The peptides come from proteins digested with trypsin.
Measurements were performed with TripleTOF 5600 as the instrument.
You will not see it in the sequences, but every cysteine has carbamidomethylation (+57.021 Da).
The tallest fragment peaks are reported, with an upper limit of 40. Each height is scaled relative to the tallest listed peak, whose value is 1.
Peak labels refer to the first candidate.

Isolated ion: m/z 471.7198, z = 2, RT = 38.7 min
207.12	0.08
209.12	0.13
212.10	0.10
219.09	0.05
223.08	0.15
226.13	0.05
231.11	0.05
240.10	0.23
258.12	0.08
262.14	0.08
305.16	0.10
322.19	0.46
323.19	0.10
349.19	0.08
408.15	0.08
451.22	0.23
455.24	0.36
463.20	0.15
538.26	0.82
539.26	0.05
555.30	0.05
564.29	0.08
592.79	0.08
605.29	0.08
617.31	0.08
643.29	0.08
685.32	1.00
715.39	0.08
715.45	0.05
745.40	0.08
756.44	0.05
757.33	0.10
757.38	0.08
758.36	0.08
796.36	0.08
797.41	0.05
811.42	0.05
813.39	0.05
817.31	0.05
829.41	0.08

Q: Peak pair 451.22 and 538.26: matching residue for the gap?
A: It works out to 87.04, which fits serine (S) (residue mass 87.03).

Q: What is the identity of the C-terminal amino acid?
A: Arginine [R].

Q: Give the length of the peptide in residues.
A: 7 residues long.

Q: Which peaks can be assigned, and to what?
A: b2-H2O 240.10; y2-NH3 305.16; y2 322.19; y3 451.22; p-NH3^2+ 463.20; y4 538.26; y5 685.32; y6-NH3 796.36; y6 813.39

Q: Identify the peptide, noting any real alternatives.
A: EQFSEFR 0.99

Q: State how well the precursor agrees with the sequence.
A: The deviation from the calculated m/z of 471.7194 is +0.8 ppm.

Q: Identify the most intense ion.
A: Peak m/z 685.32 -> y5: the last 5 residues (FSEFR), charge 1+.

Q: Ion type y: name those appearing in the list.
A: y2, y3, y4, y5 and y6.